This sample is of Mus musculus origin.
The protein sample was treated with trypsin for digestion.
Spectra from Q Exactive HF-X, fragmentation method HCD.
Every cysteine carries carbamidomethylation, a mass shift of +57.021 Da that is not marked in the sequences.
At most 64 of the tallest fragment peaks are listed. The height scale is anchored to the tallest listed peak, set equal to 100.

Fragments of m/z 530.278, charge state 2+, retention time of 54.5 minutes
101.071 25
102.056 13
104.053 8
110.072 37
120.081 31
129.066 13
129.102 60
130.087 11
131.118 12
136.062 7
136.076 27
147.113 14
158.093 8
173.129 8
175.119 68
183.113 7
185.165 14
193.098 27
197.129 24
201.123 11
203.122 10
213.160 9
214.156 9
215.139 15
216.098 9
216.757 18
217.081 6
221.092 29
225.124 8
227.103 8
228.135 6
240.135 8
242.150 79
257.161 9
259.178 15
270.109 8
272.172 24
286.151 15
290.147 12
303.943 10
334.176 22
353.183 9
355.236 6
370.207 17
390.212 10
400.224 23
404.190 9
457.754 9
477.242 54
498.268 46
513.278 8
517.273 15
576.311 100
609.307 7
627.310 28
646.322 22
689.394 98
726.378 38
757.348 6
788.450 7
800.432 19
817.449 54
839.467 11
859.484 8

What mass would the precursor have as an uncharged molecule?
The expression (m/z − 1.00728) × 2 evaluates to 1058.541 Da.

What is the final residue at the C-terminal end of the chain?
R, arginine.

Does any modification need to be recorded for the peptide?
Negative.

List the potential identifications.
GYLVEPEPR (confidence 99%)

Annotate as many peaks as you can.
* 175.119 = y1
* 272.172 = y2
* 498.268 = y4
* 627.310 = y5
* 726.378 = y6
* 839.467 = y7
* 221.092 = b2
* 334.176 = b3
* 158.093 = y1-NH3
* 193.098 = a2
* 102.056 = Imm-E
* 136.076 = Imm-Y

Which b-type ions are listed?
b2 and b3.